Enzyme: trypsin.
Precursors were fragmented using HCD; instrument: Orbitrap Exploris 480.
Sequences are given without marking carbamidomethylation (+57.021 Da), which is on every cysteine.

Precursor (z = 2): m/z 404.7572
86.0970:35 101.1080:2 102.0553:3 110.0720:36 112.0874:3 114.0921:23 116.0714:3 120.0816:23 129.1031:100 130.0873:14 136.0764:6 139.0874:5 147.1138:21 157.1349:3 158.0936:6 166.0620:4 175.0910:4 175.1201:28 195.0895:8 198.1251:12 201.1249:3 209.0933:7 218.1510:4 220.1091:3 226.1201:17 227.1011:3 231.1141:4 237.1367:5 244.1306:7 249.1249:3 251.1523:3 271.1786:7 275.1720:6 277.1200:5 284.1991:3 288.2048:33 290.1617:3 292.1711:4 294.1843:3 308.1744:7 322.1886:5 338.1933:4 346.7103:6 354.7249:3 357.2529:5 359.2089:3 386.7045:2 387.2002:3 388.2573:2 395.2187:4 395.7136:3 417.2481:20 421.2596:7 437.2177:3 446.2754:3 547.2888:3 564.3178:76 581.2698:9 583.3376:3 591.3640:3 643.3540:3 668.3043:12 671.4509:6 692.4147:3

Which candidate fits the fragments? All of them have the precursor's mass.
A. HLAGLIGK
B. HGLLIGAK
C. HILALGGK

Selected: B, HGLLIGAK.

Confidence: 0.99
Fragment ions:
L/I immonium	86.0970
K immonium	101.1080
H immonium	110.0720
y1-H2O	129.1031
y1-NH3	130.0873
y1	147.1138
b2	195.0895
y2-NH3	201.1249
y2	218.1510
y3	275.1720
int GLL	284.1991
b3-H2O	290.1617
b3	308.1744
y4	388.2573
b4	421.2596
b6	591.3640
y7	671.4509